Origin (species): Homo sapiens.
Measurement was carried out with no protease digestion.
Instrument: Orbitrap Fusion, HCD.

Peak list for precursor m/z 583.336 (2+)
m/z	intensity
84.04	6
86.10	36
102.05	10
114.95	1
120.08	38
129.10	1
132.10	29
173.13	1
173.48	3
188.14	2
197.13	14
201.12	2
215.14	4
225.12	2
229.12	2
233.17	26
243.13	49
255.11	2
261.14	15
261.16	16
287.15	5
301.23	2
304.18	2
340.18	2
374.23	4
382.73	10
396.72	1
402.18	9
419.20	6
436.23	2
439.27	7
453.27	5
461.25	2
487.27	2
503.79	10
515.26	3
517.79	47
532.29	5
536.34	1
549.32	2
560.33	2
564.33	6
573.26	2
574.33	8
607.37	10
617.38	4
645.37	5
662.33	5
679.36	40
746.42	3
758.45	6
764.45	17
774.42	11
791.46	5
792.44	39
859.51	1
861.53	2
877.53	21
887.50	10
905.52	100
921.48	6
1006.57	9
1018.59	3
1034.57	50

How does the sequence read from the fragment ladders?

The uncharged mass of the precursor at m/z 583.336 (2+) is 1164.657 Da.

y ladder as read from the C-terminus, with water plus a proton (19.018) as the base:
y1 132.10: +113.08 = L/I
y2 261.14: +129.04 = E
y3 374.23: +113.09 = L/I
y ion 758.45: +384.22 = residues left unassigned
y ion 1018.59: +260.14 = perhaps F + L/I (order unknown)
Spacing between the final y ion and MH+: 147.07 = F

b series, reading in from the N-terminus, initial value a proton (1.007):
b2 261.16: +260.15 = perhaps F + L/I (order unknown)
b4 564.33: +303.17 = perhaps F + R (order unknown)
b5 679.36: +115.03 = D
b6 792.44: +113.08 = L/I
b7 905.52: +113.08 = L/I
b8 1034.57: +129.05 = E
(MH+ - H2O) less the final b ion: 113.08 = L/I

The complement of y 1018.59 lies 113.08 from b 261.16: L/I
The complement of y 758.45 lies 147.06 from b 261.16: F
The complement of y 758.45 lies 156.11 from b 564.33: R

The matched peptide reads FLFRDILEL and has a calculated mass of 1164.654 Da. Caveat: nothing in these steps tells L from I.

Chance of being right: 99%
Identified fragments:
mz,ion
84.04,immonium E-H2O
86.10,immonium L/I
102.05,immonium E
120.08,immonium F
132.10,y1
201.12,int DI-CO
229.12,int DI
233.17,a2
243.13,y2-H2O
261.14,y2
261.16,b2
304.18,int FR
340.18,b5++
374.23,y3
396.72,b6++
419.20,int FRD
453.27,b7++
517.79,b8++
532.29,int LFRD
536.34,a4
564.33,b4
574.33,precursor-H2O++
662.33,b5-NH3
679.36,b5
758.45,y6
764.45,a6
792.44,b6
877.53,a7
905.52,b7
1006.57,a8
1018.59,y8
1034.57,b8